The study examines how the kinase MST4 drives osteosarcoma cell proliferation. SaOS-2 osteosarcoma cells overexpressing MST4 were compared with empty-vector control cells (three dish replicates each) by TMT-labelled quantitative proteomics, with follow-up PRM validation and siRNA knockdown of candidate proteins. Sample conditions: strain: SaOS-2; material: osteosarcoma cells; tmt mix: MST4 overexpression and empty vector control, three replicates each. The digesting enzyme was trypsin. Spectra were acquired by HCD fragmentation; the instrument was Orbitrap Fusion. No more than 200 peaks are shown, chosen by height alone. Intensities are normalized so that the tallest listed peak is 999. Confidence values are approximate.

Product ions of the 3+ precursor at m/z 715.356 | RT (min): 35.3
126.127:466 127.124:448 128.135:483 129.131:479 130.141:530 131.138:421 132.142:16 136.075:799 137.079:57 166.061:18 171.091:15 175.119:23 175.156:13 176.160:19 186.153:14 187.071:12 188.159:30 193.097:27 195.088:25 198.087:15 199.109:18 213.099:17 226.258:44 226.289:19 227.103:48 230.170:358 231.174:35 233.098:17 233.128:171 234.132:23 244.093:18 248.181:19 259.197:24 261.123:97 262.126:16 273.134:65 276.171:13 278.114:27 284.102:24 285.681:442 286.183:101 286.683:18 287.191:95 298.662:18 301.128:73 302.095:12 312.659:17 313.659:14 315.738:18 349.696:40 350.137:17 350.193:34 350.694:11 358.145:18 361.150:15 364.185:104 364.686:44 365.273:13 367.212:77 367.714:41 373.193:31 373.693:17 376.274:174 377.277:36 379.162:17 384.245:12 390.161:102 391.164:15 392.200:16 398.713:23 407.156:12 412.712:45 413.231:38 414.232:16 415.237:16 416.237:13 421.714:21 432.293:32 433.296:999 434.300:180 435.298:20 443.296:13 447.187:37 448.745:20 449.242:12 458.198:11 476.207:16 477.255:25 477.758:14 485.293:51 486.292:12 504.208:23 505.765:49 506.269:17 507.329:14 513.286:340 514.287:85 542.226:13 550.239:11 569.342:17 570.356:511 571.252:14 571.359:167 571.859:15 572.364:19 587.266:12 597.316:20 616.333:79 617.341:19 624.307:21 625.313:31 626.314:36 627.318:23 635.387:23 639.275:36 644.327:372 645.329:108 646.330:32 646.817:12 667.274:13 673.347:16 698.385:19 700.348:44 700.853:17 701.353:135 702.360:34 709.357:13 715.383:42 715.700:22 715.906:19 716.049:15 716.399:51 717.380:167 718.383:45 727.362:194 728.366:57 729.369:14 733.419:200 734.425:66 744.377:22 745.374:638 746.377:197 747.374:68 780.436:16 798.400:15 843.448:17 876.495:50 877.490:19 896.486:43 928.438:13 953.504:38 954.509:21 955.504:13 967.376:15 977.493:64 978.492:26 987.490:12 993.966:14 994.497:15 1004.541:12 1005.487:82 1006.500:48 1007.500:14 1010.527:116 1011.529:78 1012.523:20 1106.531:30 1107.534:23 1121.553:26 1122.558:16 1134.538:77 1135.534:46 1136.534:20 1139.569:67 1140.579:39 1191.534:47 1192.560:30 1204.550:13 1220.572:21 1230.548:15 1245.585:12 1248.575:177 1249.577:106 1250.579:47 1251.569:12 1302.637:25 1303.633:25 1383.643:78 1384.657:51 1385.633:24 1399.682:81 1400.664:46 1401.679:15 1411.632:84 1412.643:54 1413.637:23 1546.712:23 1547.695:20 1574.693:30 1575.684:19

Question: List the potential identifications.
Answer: (tmt)-GPEMTPYEGGYYHGK(tmt), probability 99%

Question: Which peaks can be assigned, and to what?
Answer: y1 376.274, y2 433.296, y3 570.356, y3 2+ 285.681, y4 733.419, y4 2+ 367.212, y5 896.486, y5 2+ 448.745, y6 953.504, y6 2+ 477.255, y7 1010.527, y7 2+ 505.765, y8 1139.569, y9 1302.637, y10 1399.682, y10 2+ 700.348, b1 287.191, b2 384.245, b3 513.286, b4 644.327, b5 745.374, b7 1005.487, b8 1134.538, b10 1248.575, b11 1411.632, b12 1574.693, y8-H2O 1121.553, b4-H2O 626.314, b5-H2O 727.362, a1 259.197, a3 485.293, a4 616.333, a5 717.380, a7 977.493, a8 1106.531, a11 1383.643, a12 1546.712, prec-H2O 3+ 709.357, int EG 187.071, int HG 195.088, int TP 199.109, int PE 227.103, int PY-CO 233.128, int EGG 244.093, int PY 261.123, int YH-CO 273.134, int GGY 278.114, int YH 301.128, int YEG 350.137, int PEM 358.145, int YEGG 407.156, int PYEG 447.187, int PYEGG 504.208, int PYEGGY 667.274, Imm-Y 136.075, tag ion 230.170, reporter ion 126.127, reporter ion 127.124, reporter ion 128.135, reporter ion 129.131, reporter ion 130.141, reporter ion 131.138, reporter ion iso1 132.142, Imm-Y iso1 137.079, tag ion iso1 231.174, int PY-CO iso1 234.132, int PY iso1 262.126, y3 2+ iso1 286.183, y3 2+ iso2 286.683, y4 2+ iso1 367.714, y1 iso1 377.277, y2 iso1 434.300, y5 2+ iso1 449.242, y6 2+ iso1 477.758, a3 iso1 486.292, y7 2+ iso1 506.269, b3 iso1 514.287, y3 iso1 571.359, y3 iso2 572.364, a4 iso1 617.341, b4-H2O iso1 627.318, b4 iso1 645.329, b4 iso2 646.330, y10 2+ iso1 700.853, a5 iso1 718.383, b5-H2O iso1 728.366, b5-H2O iso2 729.369, y4 iso1 734.425, b5 iso1 746.377, b5 iso2 747.374, y6 iso1 954.509, y6 iso2 955.504, a7 iso1 978.492, b7 iso1 1006.500, b7 iso2 1007.500, y7 iso1 1011.529, a8 iso1 1107.534, y8-H2O iso1 1122.558, b8 iso1 1135.534, b8 iso2 1136.534, y8 iso1 1140.579, b10 iso1 1249.577, b10 iso2 1250.579, y9 iso1 1303.633, a11 iso1 1384.657, b11 iso1 1412.643, b11 iso2 1413.637, b12 iso1 1575.684

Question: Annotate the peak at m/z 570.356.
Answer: That's y3 at m/z 570.356, in other words the last 3 residues (HGK), charge 1+.

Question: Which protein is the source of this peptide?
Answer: Ubiquitin-conjugating enzyme E2 J2 (UBE2J2, Q8N2K1), residues 50 to 64.